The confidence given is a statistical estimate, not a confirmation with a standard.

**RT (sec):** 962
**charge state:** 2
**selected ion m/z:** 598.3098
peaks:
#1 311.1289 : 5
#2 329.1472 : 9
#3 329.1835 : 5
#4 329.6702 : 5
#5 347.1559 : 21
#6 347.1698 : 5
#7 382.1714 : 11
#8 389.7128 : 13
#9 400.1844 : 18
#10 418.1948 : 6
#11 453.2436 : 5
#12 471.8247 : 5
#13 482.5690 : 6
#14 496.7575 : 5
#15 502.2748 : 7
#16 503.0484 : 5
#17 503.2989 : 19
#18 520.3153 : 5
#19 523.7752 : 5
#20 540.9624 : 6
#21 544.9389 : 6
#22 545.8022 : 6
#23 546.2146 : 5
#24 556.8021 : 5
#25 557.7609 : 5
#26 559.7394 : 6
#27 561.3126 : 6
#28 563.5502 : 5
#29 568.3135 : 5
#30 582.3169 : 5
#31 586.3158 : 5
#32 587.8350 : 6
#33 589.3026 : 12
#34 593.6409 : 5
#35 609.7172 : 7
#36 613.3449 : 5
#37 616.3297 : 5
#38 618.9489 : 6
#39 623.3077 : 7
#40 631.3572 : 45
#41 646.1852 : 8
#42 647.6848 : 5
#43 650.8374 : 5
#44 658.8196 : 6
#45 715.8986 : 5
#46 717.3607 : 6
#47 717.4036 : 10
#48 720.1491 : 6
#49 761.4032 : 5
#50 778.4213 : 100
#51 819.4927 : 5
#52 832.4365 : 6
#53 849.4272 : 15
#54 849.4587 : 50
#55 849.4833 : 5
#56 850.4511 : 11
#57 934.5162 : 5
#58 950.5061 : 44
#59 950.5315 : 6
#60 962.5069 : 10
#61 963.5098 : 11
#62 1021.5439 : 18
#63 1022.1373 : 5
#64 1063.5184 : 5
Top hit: SSATAFQRITN [confident]
Elemental formula: C50H82N16O18; Monoisotopic mass: 1194.5993 Da; Mass error: +4.8 ppm; Intensity explained: 64%; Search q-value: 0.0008; Protein: Microsomal glutathione S-transferase 1 (Mgst1, Q91VS7); Observed mass: 1194.605 Da; Order not fixed by the main ion series: T10-N11
Assignments:
mz,ion
778.4213,y6
849.4587,y7
631.3572,y5
950.5061,y8
347.1559,b4
503.2989,y4
400.1844,b5-18
1021.5439,y9
849.4272,b8
389.7128,y6(2+)
589.3026,parent-18(2+)
963.5098,b9 isotope
962.5069,b9
329.1472,b4-18
502.2748,y9-18(2+)
418.1948,b5
832.4365,y7-17
523.7752,b10-17(2+)
761.4032,y6-17
613.3449,y5-18
329.1835,y3-18
347.1698,internal AFQ
934.5162,a9

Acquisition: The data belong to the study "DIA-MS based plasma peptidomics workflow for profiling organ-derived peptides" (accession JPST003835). This one is from Mus musculus. The peptides were measured without protease digestion. Mass spectrometer: timsTOF HT.